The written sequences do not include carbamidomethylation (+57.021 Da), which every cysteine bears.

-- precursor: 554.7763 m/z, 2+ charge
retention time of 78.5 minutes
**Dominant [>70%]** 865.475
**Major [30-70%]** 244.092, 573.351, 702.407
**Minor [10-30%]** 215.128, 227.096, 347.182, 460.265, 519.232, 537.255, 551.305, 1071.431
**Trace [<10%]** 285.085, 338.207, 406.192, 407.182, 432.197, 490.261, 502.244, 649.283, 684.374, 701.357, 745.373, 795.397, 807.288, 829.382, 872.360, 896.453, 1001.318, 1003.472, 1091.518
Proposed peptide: DQYELLAEK - 0.90
Formula: C49H77N11O18
Calculated mass: 1107.5448 Da
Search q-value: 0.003
Residues the ladder does not order: D1-Q2, L6-K9
Interpreted peaks:
- b2, 244.092
- y5, 573.351
- b5, 649.283
- y6, 702.407
- y7, 865.475

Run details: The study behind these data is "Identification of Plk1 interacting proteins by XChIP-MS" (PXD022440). The sample originates from Xenopus laevis. Recorded for this sample: material: chromatin immunoprecipitate from sperm nuclei replicated in egg extract; extract: formaldehyde cross-linked chromatin immunoprecipitation, in-gel tryptic digest. The proteins underwent trypsin digestion. These spectra were measured on TripleTOF 4600.